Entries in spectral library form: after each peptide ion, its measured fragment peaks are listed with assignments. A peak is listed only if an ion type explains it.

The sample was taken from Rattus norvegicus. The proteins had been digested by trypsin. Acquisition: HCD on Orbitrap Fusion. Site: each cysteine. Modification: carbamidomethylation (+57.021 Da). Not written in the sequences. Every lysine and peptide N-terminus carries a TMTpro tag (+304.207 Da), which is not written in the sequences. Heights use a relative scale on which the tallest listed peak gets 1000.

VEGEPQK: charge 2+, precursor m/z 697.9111
226.119 | 57 (int PQ)
305.215 | 304 (whole tag)
376.288 | 336 (a1)
404.283 | 484 (b1)
451.320 | 423 (y1)
505.330 | 37 (a2)
533.326 | 250 (b2)
562.352 | 34 (a3)
579.380 | 68 (y2)
590.347 | 138 (b3)
676.432 | 1000 (y3)
691.395 | 231 (a4)
719.390 | 585 (b4)
787.463 | 27 (y4-H2O)
805.474 | 29 (y4)
816.443 | 23 (b5)
862.496 | 115 (y5)
944.500 | 51 (b6)
973.531 | 45 (y6-H2O)
991.540 | 86 (y6)
Confidence in the match: 0.99

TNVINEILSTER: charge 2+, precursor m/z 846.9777
158.092 | 150 (y1-NH3)
175.119 | 1000 (y1)
216.098 | 89 (int NE-CO)
226.082 | 94 (int NE-H2O)
228.134 | 130 (int IN)
244.093 | 260 (int NE)
305.214 | 497 (whole tag)
327.202 | 103 (int NVI)
357.177 | 305 (int INE)
378.267 | 178 (a1)
388.183 | 128 (y3-NH3)
405.209 | 142 (y3)
406.262 | 420 (b1)
492.241 | 208 (y4)
520.305 | 828 (b2)
591.379 | 324 (a3)
605.326 | 178 (y5)
619.374 | 926 (b3)
718.409 | 637 (y6)
732.457 | 688 (b4)
944.466 | 120 (y8-NH3)
961.493 | 226 (y8)
975.543 | 525 (b6)
1074.576 | 253 (y9)
1088.624 | 174 (b7)
1173.645 | 126 (y10)
1270.660 | 162 (y11-NH3)
1287.686 | 231 (y11)
Confidence in the match: 0.99

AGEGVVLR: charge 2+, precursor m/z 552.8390
158.093 | 229 (y1-NH3)
175.119 | 1000 (y1)
271.177 | 212 (y2-NH3)
305.215 | 673 (whole tag)
348.257 | 233 (a1)
370.245 | 113 (y3-NH3)
376.252 | 175 (b1)
433.273 | 122 (b2)
543.362 | 716 (y5)
619.337 | 539 (b4)
690.411 | 193 (a5)
718.406 | 653 (b5)
817.475 | 252 (b6)
Confidence in the match: 0.99